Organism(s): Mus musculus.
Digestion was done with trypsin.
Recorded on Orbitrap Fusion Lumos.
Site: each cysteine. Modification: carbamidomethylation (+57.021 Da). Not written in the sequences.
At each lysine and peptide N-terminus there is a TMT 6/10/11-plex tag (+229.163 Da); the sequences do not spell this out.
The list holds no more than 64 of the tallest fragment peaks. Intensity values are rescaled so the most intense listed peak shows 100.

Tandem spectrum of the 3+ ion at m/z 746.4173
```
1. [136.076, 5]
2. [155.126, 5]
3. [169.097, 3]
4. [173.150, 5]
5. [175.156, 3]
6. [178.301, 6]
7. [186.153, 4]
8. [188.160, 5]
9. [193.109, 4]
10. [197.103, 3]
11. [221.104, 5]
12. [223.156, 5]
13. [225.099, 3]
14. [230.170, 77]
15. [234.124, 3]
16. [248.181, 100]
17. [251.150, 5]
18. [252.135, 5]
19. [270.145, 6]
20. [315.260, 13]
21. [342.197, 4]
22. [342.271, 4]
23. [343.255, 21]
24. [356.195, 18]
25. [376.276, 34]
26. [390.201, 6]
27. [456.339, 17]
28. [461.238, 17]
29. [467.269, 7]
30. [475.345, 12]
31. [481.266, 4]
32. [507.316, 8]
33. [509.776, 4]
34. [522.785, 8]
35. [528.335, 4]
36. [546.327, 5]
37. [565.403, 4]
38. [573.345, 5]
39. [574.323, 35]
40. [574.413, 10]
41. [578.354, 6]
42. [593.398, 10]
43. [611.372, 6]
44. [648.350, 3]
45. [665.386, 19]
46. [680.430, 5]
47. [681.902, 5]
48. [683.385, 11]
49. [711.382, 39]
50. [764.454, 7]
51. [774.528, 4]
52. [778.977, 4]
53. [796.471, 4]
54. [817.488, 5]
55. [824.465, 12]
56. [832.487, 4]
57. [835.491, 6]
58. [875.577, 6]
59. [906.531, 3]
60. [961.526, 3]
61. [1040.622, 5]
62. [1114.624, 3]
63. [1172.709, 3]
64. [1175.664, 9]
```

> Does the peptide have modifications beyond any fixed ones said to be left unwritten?
No modification to report.

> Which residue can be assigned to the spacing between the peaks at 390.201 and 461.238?
Subtraction gives 71.037, which matches the residue mass of alanine (A) (71.037).

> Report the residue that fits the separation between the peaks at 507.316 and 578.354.
The distance between the peaks is 71.038, which fits the residue mass of alanine (A), 71.037.

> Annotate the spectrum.
y1 +K 376.276, y2 +M 507.316, y3 +A 578.354, y4 +S 665.386, y5 +V 764.454, y6 +A 835.491, y7 +A 906.531, y10 +PAT 1175.664, b1 +C 390.201, b2 +A 461.238, b3 +I 574.323, b4 +H 711.382, b4^2 356.195, b5 +L 824.465, b6 +H 961.526, b6^2 481.266, y6-18 817.488, b7-18^2 522.785, a3 546.327, a4 683.385, a5 796.471, internal TPA-18 252.135, internal TPA 270.145, intact tag 230.170

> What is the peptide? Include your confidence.
1) CAIHLHTPATAAVSAMK [0.99]

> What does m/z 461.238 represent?
The signal at m/z 461.238 is annotated b2: the first 2 residues (CA), charge 1+.

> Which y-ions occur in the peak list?
y1, y2, y3, y4, y5, y6, y7 and y10.